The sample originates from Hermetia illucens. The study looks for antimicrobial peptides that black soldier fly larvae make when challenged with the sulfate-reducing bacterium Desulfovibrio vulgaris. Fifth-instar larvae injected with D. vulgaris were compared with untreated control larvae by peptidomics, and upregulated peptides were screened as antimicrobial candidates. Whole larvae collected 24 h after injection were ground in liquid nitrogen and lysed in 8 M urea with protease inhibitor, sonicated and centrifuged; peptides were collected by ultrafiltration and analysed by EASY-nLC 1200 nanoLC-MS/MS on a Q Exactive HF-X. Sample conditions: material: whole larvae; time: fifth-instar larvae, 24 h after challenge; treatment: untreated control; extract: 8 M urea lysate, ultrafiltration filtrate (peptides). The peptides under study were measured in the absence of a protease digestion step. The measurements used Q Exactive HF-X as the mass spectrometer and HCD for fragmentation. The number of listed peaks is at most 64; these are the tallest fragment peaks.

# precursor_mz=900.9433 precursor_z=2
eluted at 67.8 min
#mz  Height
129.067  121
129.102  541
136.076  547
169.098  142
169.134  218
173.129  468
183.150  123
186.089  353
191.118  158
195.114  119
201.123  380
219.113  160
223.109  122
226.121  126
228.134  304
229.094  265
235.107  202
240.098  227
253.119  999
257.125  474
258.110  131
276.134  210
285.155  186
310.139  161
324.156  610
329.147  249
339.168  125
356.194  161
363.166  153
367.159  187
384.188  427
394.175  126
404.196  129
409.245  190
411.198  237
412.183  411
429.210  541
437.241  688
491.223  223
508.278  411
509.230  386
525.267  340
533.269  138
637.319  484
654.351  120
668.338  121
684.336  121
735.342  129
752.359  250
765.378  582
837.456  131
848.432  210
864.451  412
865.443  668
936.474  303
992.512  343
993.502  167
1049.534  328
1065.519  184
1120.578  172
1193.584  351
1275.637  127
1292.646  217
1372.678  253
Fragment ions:
253.12,y2
324.16,y3
509.23,y5
1049.53,y10
1275.64,y12
1372.68,y13
201.12,b2
429.21,b5
752.36,b8
865.44,b9
936.47,b10
1065.52,b11
1193.58,b12
1292.65,b13
235.11,y2-H2O
363.17,y4-H2O
491.22,y5-H2O
411.20,b5-H2O
412.18,b5-NH3
735.34,b8-NH3
173.13,a2
129.07,GA internal
186.09,QG internal
191.12,AF-CO internal
195.11,PP internal
219.11,AF internal
228.13,QV internal
229.09,GGN internal
240.10,EQ-H2O internal
257.13,QGA internal
258.11,EQ internal
276.13,GAF internal
285.16,VQG internal
329.15,AEQ internal
356.19,QVQ internal
404.20,QGAF internal
437.24,PPEI internal
508.28,PPEIA internal
637.32,PPEIAE internal
Candidate peptides: {"SLGGNPPEIAEQVQGAFS": "99%"}
Molecular formula: C78H121N21O28
Mass error: +1.7 ppm
Intensity explained: 68%
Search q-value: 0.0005
Species: Hermetia illucens
Measured neutral mass: 1799.872 Da
Residues whose order the peaks leave open: S1-L2, G3-N5, P7-E8, Q14-G15, F17-S18